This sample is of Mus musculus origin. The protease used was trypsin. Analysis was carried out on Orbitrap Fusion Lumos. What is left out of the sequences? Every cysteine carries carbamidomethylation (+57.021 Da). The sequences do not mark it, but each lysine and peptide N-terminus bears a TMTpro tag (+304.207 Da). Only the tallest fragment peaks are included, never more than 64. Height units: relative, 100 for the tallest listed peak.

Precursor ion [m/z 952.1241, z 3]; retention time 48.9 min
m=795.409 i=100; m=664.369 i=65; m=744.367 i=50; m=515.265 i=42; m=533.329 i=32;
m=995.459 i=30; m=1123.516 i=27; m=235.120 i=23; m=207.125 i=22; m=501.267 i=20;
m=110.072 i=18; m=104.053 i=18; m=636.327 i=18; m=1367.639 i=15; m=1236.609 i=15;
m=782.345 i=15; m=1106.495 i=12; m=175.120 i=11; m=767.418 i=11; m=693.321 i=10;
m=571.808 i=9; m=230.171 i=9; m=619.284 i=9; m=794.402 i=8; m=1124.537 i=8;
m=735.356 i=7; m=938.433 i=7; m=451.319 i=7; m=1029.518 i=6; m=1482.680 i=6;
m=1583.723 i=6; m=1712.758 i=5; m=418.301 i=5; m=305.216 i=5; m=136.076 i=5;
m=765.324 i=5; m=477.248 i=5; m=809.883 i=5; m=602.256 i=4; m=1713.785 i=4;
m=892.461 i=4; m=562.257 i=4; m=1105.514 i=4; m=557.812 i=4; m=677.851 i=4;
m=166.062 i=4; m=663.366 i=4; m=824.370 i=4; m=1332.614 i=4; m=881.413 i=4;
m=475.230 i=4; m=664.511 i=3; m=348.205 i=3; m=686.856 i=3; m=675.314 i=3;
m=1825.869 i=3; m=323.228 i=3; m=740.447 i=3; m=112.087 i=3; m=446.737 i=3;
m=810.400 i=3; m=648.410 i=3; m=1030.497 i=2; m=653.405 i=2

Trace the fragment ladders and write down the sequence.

With a charge of 3+, the precursor at m/z 952.1241 amounts to 2853.350 Da as a neutral molecule.

y series, read from the C-terminus, beginning at water plus a proton (19.018):
y1 175.120: +156.102 = R
y ion 475.230: +300.110 = a mass that would fit H + Y, or N + W
y ion 562.257: +87.027 = S
y ion 619.284: +57.027 = G
y ion 782.345: +163.061 = Y
y ion 881.413: +99.068 = V
y ion 938.433: +57.020 = G
y ion 995.459: +57.026 = G
y ion 1123.516: +128.057 = Q
y ion 1236.609: +113.093 = L/I
y ion 1367.639: +131.030 = M
y ion 1482.680: +115.041 = D
y ion 1583.723: +101.043 = T
y ion 1712.758: +129.035 = E
Step from the final y ion to the whole peptide (MH+): 1141.60 = unidentified residues

Starting from a proton (1.007), the b series reads from the N-terminus:
b1 418.301: +417.294 = L/I with the terminal +304.21
b2 533.329: +115.028 = D
b3 664.369: +131.040 = M
b4 795.409: +131.040 = M
b5 892.461: +97.052 = P
b6 1029.518: +137.057 = H

Between the cleavages of b 1029.518 and y 1712.758, by the precursor mass: 113.09 = L/I

What the steps support is LDMMPHLETDMLQGGVYGS[300.110]R; they leave the rest open. I and L are not distinguished.

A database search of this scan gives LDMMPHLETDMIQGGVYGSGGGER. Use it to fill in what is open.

300.110 Da is GGGE, whose residues add up to 300.107.
Its calculated mass is 2853.342 Da, and the precursor gives 2853.350.

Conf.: near certain, 99%
Matched peaks: 104.05 imm. M, 110.07 imm. H, 112.09 imm. R-NH3, 136.08 imm. Y, 175.12 y1, 207.13 internal PH-CO, 235.12 internal PH, 305.22 cleaved tag, 348.21 internal PHL, 418.30 b1, 475.23 y5, 477.25 internal PHLE, 515.27 b6++, 533.33 b2, 562.26 y6, 571.81 b7++, 602.26 y7-NH3, 619.28 y7, 636.33 b8++, 664.37 b3, 675.31 y14-H2O++, 677.85 b9-H2O++, 686.86 b9++, 693.32 internal PHLETD, 735.36 b10-H2O++, 744.37 b10++, 765.32 y8-NH3, 767.42 a4, 782.35 y8, 795.41 b4, 809.88 b11++, 881.41 y9, 892.46 b5, 938.43 y10, 995.46 y11, 1029.52 b6, 1030.50 y20++, 1105.51 y12-H2O, 1106.50 y12-NH3, 1123.52 y12, 1236.61 y13, 1367.64 y14, 1482.68 y15, 1583.72 y16, 1712.76 y17, 1825.87 y18